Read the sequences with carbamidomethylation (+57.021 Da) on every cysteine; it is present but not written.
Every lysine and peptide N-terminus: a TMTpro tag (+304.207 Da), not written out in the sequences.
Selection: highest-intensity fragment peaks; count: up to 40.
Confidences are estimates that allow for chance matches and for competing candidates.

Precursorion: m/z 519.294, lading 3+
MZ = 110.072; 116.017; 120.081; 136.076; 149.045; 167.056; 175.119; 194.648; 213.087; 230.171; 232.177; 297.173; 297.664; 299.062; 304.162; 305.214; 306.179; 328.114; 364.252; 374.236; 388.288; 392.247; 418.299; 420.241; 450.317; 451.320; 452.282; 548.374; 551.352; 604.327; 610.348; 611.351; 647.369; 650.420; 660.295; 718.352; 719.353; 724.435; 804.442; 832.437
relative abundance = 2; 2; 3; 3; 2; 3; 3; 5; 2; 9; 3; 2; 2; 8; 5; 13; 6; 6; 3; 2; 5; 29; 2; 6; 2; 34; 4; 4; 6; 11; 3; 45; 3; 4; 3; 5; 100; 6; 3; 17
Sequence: SPDDIICK
Probability correct: 99%
Cleavages seen: 6 of 7
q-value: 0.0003
From protein: MLP-like protein 328 (MLP328, Q9ZVF3)
Precursor neutral mass: 1554.860 Da
Peak assignments: 213.087 is internal PD; 297.664 is y2-NH3++; 305.214 is tag ion; 306.179 is y2++; 328.114 is internal PDD; 364.252 is a1+; 392.247 is b1+; 451.320 is y1+; 604.327 is b3+; 611.351 is y2+; 719.353 is b4+; 724.435 is y3+; 804.442 is a5+; 832.437 is b5+

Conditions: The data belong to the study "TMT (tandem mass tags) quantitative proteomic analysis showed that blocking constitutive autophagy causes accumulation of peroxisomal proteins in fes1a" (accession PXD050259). The sample comes from Arabidopsis thaliana. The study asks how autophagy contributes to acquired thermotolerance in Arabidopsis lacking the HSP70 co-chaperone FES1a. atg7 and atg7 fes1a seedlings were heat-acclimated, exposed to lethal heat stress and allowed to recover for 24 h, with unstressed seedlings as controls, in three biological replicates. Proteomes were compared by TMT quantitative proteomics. Proteolytic enzyme: trypsin. Spectra were acquired by HCD fragmentation; the instrument was Q Exactive HF.